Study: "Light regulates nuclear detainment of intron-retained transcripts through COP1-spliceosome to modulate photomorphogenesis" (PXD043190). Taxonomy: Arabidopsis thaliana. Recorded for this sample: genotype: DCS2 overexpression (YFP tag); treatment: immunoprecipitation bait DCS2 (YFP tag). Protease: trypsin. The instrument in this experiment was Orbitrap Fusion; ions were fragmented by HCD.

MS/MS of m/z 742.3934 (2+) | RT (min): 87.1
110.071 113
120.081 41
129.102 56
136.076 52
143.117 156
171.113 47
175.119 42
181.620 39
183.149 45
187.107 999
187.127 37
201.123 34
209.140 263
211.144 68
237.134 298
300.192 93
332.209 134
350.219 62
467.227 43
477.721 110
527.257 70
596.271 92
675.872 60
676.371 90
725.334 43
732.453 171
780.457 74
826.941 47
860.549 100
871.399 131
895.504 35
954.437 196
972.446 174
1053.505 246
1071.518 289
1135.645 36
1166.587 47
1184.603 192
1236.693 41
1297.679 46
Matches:
1. LSHEEFQTVILPA, confident
Mods: none | Elemental formula: C68H106N16O21 | Matched intensity: 63% | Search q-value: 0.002 | Peptide ends: one end was not made by the enzyme
Fragment ions: 110.071 H immonium; 120.081 F immonium; 183.149 int. LP-CO; 187.107 y2; 201.123 b2; 211.144 int. LP; 300.192 y3; 467.227 b4; 477.721 b8-H2O^2+; 527.257 b9-H2O^2+; 596.271 b5; 725.334 b6-H2O; 871.399 b7; 954.437 b8-H2O; 972.446 b8; 1053.505 b9-H2O; 1071.518 b9; 1166.587 b10-H2O; 1184.603 b10; 1297.679 b11